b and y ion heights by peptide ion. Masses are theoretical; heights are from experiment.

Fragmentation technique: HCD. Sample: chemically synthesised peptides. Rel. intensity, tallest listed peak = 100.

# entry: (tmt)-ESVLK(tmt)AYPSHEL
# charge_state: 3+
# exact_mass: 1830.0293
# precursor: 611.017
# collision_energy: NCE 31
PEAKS
625.381	100.00% <b7++>
717.424	83.98% <b9++>
543.850	38.99% <b6++>
508.331	15.00% <b5++>
398.203	14.00% <y3>
582.288	14.00% <y5>
785.953	13.00% <b10++>
673.908	4.00% <b8++>
261.145	3.00% <y2>
545.313	3.00% <b3>
132.102	2.00% <y1>
359.213	2.00% <b1>
736.919	2.00% <y11++>
485.235	1.00% <y4>
658.397	1.00% <b4>
745.352	1.00% <y6>

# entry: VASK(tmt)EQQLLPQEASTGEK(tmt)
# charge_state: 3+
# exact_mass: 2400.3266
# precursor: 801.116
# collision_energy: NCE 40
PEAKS
1175.611	100.00% <y9>
562.340	85.01% <y3>
376.276	81.01% <y1>
750.419	79.00% <y5>
1000.562	75.00% <b7>
821.457	68.02% <y6>
663.387	62.99% <y4>
1113.646	56.98% <b8>
950.499	49.00% <y7>
872.504	38.99% <b6>
744.445	32.01% <b5>
505.318	27.00% <y2>
1226.731	25.00% <b9>
615.403	18.01% <b4>
1078.558	14.00% <y8>
171.113	11.00% <b2>
500.785	9.00% <b7++>
662.395	9.00% <b10++>
436.756	7.00% <b6++>
1288.695	7.00% <y10>
726.425	6.00% <b11++>
557.327	5.00% <b8++>
588.309	4.00% <y9++>

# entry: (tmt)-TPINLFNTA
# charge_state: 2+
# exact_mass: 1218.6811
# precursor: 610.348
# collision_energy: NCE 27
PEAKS
768.482	100.00% <b5>
915.550	94.14% <b6>
655.398	68.60% <b4>
1029.593	35.30% <b7>
191.103	31.37% <y2>
541.355	15.69% <b3>
305.146	13.72% <y3>
331.218	9.80% <b1>
452.214	3.92% <y4>

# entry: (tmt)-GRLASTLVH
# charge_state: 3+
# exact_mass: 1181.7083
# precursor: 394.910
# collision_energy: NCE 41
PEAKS
156.077	100.00% <y1>
408.250	13.00% <b6++>
222.150	9.00% <b2++>
357.727	9.00% <b5++>
815.494	7.00% <b6>
443.293	5.00% <b2>
255.145	4.00% <y2>
714.446	4.00% <b5>
287.192	3.00% <b1>
314.211	3.00% <b4++>
464.793	2.00% <b7++>
627.414	2.00% <b4>
278.692	1.00% <b3++>
368.229	1.00% <y3>

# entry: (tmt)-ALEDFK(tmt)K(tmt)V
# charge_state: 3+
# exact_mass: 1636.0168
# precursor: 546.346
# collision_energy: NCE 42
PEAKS
490.339	100.00% <y4++>
658.361	91.99% <b4>
301.207	64.01% <b1>
475.344	32.01% <y2>
414.291	31.01% <b2>
543.334	30.00% <b3>
668.916	27.00% <y7++>
547.852	16.00% <y5++>
612.374	14.00% <y6++>
581.847	10.00% <b6++>
805.429	10.00% <b5>
416.805	6.00% <y3++>
1223.740	5.00% <y6>
118.086	2.00% <y1>

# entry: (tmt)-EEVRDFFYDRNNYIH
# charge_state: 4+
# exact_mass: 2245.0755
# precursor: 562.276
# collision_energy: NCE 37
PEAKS
156.077	100.00% <y1>
605.627	46.00% <b12+++>
660.310	41.99% <y5>
659.981	34.01% <b13+++>
488.255	25.00% <b2>
715.843	14.00% <b9++>
429.730	13.00% <b5++>
576.798	11.00% <b7++>
697.676	11.00% <b14+++>
269.161	6.00% <y2>
359.213	6.00% <b1>
503.264	6.00% <b6++>
567.612	6.00% <b11+++>
586.950	5.00% <y13+++>
372.216	4.00% <b4++>
529.598	4.00% <b10+++>
408.709	3.00% <y6++>
658.330	3.00% <b8++>
989.468	3.00% <b13++>
547.754	2.00% <y8++>
621.289	2.00% <y9++>
907.937	2.00% <b12++>
694.823	1.00% <y10++>
858.452	1.00% <b5>

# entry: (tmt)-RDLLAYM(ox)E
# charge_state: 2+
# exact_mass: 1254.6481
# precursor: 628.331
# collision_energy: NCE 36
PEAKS
481.287	100.00% <b6++>
399.755	75.98% <b5++>
798.503	56.01% <b5>
295.096	34.01% <y2>
961.567	33.01% <b6>
364.237	27.00% <b4++>
501.298	23.00% <b2>
727.466	21.00% <b4>
554.805	20.00% <b7++>
148.060	18.01% <y1>
386.271	15.00% <b1>
614.382	12.00% <b3>
458.159	7.00% <y3>

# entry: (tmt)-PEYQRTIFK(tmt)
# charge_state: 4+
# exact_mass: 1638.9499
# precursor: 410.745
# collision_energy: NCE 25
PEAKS
376.276	100.00% <y1>
523.344	98.63% <y2>
559.314	61.13% <b7++>
511.321	56.93% <y6++>
502.772	41.67% <b6++>
262.176	18.05% <y2++>
447.292	13.89% <y5++>
452.248	6.95% <b5++>
636.428	6.95% <y3>
737.476	5.55% <y4>
619.329	2.78% <b3>
632.848	1.39% <b8++>

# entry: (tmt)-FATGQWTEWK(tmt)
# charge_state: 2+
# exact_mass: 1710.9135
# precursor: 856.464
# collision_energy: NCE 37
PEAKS
562.355	100.00% <y2>
377.239	95.02% <b1>
376.276	83.98% <y1>
734.403	74.02% <b5>
448.276	73.00% <b2>
792.445	50.00% <y4>
549.323	39.99% <b3>
691.398	38.99% <y3>
978.525	34.01% <y5>
1150.573	33.01% <b8>
606.345	29.00% <b4>
920.483	27.00% <b6>
1021.530	22.00% <b7>
1163.605	18.99% <y7>
1335.689	17.00% <y9>
1264.652	15.00% <y8>
1336.652	15.00% <b9>
1106.583	11.00% <y6>

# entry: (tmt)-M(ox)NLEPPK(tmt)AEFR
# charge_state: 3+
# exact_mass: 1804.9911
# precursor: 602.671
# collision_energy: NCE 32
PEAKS
537.319	100.00% <y7++>
322.187	56.01% <y2>
742.913	23.00% <b9++>
733.375	18.01% <b4>
175.119	14.00% <y1>
1073.630	13.00% <y7>
715.404	12.00% <y10++>
491.249	7.00% <b2>
604.333	5.00% <b3>
816.447	5.00% <b10++>
601.840	4.00% <y8++>
658.382	4.00% <y9++>
377.206	3.00% <b1>
976.578	3.00% <y6>
488.793	2.00% <y6++>
522.267	2.00% <y4>
642.873	2.00% <b7++>
678.391	2.00% <b8++>
1202.673	2.00% <y8>
451.230	1.00% <y3>

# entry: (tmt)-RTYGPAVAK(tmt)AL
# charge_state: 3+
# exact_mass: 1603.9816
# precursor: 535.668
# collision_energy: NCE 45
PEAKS
631.434	100.00% <y4>
438.250	96.00% <b6++>
402.732	79.00% <b5++>
560.397	66.02% <y3>
875.494	54.98% <b6>
354.206	50.00% <b4++>
487.785	43.99% <b7++>
730.502	37.01% <y5>
707.404	33.01% <b4>
801.540	25.00% <y6>
132.102	24.00% <y1>
523.303	21.00% <b8++>
244.163	18.99% <b2++>
1045.599	17.00% <b8>
193.639	14.00% <b1++>
650.382	14.00% <b3>
804.457	13.00% <b5>
974.562	13.00% <b7>
203.139	9.00% <y2>
325.695	8.00% <b3++>

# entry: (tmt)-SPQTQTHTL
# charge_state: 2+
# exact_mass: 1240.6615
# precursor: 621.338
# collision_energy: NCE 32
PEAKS
555.791	100.00% <b8++>
505.267	91.99% <b7++>
872.468	87.99% <b6>
771.420	39.99% <b5>
370.208	26.00% <y3>
542.314	23.00% <b3>
599.315	12.00% <y5>
643.361	12.00% <b4>
233.150	11.00% <y2>
317.202	10.00% <b1>
471.256	9.00% <y4>
925.474	9.00% <y8>